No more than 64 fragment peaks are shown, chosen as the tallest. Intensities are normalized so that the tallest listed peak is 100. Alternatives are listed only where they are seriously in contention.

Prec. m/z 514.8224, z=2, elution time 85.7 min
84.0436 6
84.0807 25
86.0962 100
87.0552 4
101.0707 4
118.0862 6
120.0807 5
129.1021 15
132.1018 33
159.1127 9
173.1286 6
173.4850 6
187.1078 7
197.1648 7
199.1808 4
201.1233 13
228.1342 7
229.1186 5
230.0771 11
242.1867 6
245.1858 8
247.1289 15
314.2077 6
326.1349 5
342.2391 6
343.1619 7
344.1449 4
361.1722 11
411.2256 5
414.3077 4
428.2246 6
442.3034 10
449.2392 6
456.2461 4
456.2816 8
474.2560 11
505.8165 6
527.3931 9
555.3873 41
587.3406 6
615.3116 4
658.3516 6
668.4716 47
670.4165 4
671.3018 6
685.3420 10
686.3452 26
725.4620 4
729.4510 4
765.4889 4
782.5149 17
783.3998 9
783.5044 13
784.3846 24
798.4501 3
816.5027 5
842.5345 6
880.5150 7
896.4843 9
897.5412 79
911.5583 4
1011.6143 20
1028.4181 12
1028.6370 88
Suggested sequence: KLSLLLNDI (99%)
PTMs: none
Formula: C47H85N11O14
Intensity explained: 67%
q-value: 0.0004
Source protein: Pachytene checkpoint protein 2 homolog (TRIP13, Q15645)
Residues: 368-376
Measured neutral mass: 1027.630 Da
Residues the ladder does not order: K1-L2, S3-L4
Explained peaks:
84.0436 6 unassigned
84.0807 25 immonium K-NH3
86.0962 100 immonium L/I
87.0552 4 immonium N
101.0707 4 unassigned
118.0862 6 unassigned
120.0807 5 unassigned
129.1021 15 unassigned
132.1018 33 y1+
159.1127 9 unassigned
173.1286 6 LS-CO internal
173.4850 6 unassigned
187.1078 7 unassigned
197.1648 7 unassigned
199.1808 4 unassigned
201.1233 13 LS internal
228.1342 7 LN internal
229.1186 5 y2-H2O+
230.0771 11 ND internal
242.1867 6 b2+
245.1858 8 unassigned
247.1289 15 y2+
314.2077 6 LSL internal
326.1349 5 unassigned
342.2391 6 unassigned
343.1619 7 y3-H2O+
344.1449 4 y3-NH3+
361.1722 11 y3+
411.2256 5 unassigned
414.3077 4 a4+
428.2246 6 unassigned
442.3034 10 b4+
449.2392 6 unassigned
456.2461 4 y4-H2O+
456.2816 8 unassigned
474.2560 11 y4+
505.8165 6 p-H2O++
527.3931 9 a5+
555.3873 41 b5+
587.3406 6 y5+
615.3116 4 unassigned
658.3516 6 unassigned
668.4716 47 b6+
670.4165 4 unassigned
671.3018 6 unassigned
685.3420 10 unassigned
686.3452 26 unassigned
725.4620 4 unassigned
729.4510 4 unassigned
765.4889 4 b7-NH3+
782.5149 17 b7+
783.3998 9 unassigned
783.5044 13 unassigned
784.3846 24 unassigned
798.4501 3 unassigned
816.5027 5 unassigned
842.5345 6 unassigned
880.5150 7 b8-NH3+
896.4843 9 unassigned
897.5412 79 b8+
911.5583 4 unassigned
1011.6143 20 unassigned
1028.4181 12 unassigned
1028.6370 88 p+

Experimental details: Species: Homo sapiens. Recorded for this sample: run type: fraction series; strain: SK-N-MC expressing HLA-A*02:01; material: cells; health: Ewing sarcoma; treatment: untreated; extract: HLA class I peptides (bb7.2 immunoprecipitation); fraction: 6. No protease was used to prepare these peptides. The instrument in this experiment was Orbitrap Fusion.